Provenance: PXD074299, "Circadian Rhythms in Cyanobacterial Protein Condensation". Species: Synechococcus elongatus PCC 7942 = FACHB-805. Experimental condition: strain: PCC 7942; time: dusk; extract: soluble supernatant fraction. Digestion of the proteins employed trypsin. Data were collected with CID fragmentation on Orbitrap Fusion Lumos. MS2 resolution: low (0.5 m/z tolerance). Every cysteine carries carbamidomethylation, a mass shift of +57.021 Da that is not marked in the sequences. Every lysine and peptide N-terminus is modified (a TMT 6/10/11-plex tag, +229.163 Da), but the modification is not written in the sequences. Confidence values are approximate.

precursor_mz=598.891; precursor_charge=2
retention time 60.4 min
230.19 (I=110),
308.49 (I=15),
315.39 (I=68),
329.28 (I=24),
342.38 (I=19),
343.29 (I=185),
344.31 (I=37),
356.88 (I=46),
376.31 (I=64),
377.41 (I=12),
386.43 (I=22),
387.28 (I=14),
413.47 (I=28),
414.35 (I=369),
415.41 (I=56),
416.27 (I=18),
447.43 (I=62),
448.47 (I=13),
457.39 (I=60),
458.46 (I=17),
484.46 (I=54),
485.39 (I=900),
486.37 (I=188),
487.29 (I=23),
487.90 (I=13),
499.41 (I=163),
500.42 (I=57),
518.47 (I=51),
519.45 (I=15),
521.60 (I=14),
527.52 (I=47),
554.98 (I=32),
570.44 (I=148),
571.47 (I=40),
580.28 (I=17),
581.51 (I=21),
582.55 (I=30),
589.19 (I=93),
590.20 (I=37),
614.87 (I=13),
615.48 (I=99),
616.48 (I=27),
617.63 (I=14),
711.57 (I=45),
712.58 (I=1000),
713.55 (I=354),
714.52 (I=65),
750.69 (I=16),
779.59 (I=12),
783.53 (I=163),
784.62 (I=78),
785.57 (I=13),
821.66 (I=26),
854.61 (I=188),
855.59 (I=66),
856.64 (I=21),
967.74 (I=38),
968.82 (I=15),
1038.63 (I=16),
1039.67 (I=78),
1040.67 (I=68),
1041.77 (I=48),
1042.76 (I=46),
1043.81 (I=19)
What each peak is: y1+ at 376.31, y2+ at 447.43, y3+ at 518.47, y4+ at 615.48, y5+ at 712.58, y5++ at 356.88, y6+ at 783.53, y7+ at 854.61, b1+ at 343.29, b2+ at 414.35, b3+ at 485.39, b4+ at 582.55, b7+ at 821.66, a1+ at 315.39, a2+ at 386.43, a3+ at 457.39, y1+ 13C at 377.41, b2+ 13C at 415.41, y2+ 13C at 448.47, b3+ 13C at 486.37, y3+ 13C at 519.45, y4+ 13C at 616.48, y5+ 13C at 713.55, y6+ 13C at 784.62, y7+ 13C at 855.59
Proposed peptides: {"LAAPPAAK": "confident, 99%"}
Elemental formula: C50[13C]8H99N11[15N]2O13; Theoretical neutral mass: 1195.7694 Da; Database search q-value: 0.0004; Protein: D-fructose 1,6-bisphosphatase class 2/sedoheptulose 1,7-bisphosphatase (Synpcc7942_0505, Q31QY2); Taxon: Synechococcus elongatus; Order not shown by the fragments: none